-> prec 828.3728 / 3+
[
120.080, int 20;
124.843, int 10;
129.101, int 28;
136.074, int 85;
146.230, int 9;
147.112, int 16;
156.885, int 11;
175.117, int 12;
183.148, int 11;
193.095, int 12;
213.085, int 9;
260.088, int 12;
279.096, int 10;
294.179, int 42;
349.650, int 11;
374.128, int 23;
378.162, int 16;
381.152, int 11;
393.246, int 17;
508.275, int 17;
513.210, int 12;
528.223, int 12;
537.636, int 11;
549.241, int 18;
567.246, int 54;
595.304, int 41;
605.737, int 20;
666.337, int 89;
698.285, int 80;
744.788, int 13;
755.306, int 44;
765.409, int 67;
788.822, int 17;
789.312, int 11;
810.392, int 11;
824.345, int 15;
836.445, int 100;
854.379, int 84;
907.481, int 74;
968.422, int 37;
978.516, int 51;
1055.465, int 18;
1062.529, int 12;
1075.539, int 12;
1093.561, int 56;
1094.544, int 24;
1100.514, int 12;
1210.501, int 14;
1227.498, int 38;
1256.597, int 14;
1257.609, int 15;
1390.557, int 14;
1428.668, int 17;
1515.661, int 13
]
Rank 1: HDQSVMGVNSGDYDAAAVASDVFK
Certainty: near certain
Other possibilities: none
Chemical formula: C105H159N29O39S
Backbone bonds with an ion: 19 of 23
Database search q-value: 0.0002
Neutral mass: 2482.097 Da
Assignments:
imm F 120.080
y1-H2O 129.101
imm Y 136.074
y1 147.112
int SGD 260.088
int DY 279.096
y2 294.179
b6^2 349.650
int NSGD 374.128
b7^2 378.162
b3 381.152
y3 393.246
y4 508.275
b10^2 528.223
b5-H2O 549.241
b5 567.246
y5 595.304
b12-NH3^2 605.737
y6 666.337
b6 698.285
b14-NH3^2 744.788
b7 755.306
y7 765.409
b15^2 788.822
b16^2 824.345
y8 836.445
b8 854.379
y9 907.481
b9 968.422
y10 978.516
b10 1055.465
y11-H2O 1075.539
y11 1093.561
b12 1227.498
y12 1256.597
y12+i 1257.609
b13 1390.557
y14 1428.668
y15 1515.661

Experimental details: The protease here was trypsin. Instrument: Orbitrap Exploris 480; fragmentation: HCD.